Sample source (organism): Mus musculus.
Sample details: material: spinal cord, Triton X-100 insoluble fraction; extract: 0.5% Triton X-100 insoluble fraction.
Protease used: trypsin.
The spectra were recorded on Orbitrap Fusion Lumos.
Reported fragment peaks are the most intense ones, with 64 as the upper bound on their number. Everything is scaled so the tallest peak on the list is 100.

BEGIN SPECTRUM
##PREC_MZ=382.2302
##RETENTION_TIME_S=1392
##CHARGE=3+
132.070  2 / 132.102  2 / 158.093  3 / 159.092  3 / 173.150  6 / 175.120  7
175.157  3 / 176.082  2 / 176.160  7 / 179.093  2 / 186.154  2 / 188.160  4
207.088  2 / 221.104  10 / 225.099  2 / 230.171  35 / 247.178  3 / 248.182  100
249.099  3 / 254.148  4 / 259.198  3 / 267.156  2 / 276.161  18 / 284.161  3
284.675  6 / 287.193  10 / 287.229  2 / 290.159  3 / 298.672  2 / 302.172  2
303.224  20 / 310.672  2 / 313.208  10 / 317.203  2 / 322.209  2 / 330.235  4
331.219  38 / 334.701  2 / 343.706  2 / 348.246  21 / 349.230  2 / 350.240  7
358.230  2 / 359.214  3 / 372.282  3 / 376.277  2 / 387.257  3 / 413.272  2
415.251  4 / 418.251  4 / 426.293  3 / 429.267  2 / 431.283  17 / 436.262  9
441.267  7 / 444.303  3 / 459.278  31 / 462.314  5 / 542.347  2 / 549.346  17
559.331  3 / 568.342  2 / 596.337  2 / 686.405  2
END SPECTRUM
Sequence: (tmt)-TQNLQRR (confidence 0.50)
Precursor neutral mass: 1143.669 Da
Peak labels: 158.093 (y1-NH3), 175.120 (y1), 230.171 (intact tag), 303.224 (a1), 313.208 (y2-H2O), 331.219 (b1), 343.706 (y5²⁺), 431.283 (a2), 441.267 (b2-H2O), 459.278 (b2), 686.405 (b4)